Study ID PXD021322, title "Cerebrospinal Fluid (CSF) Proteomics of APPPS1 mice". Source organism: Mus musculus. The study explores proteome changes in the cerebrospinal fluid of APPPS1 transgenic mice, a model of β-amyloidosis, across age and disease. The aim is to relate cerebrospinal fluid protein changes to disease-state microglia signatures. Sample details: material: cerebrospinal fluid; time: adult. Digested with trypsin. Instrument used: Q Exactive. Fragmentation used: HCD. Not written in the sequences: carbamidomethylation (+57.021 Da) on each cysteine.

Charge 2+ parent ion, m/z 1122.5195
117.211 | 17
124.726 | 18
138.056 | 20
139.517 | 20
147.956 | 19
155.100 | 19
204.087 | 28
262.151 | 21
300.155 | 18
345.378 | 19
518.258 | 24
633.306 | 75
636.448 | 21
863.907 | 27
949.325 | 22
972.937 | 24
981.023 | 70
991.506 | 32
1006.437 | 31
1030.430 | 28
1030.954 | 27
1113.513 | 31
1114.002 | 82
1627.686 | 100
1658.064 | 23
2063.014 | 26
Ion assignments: 262.151: y2 +SR, 633.306: y5 +AYH, 1006.437: y9, 1627.686: y14, 863.907: y15++ +V, 972.937: y17++ +FA, 300.155: b3 +ALD, 518.258: b5 +FA, 1113.513: precursor-H2O++, 1114.002: precursor-NH3++
Candidate peptides:
#1 ALDFAVSEYNKGSNDAYHSR	good, 90%
Formula: C97H142N28O34
Calculated mass: 2243.0243 Da
Protein: Cystatin-C (Cst3, P21460)
Protein positions: 46-65
Protein's organism: Mus musculus
Neutral mass: 2243.024 Da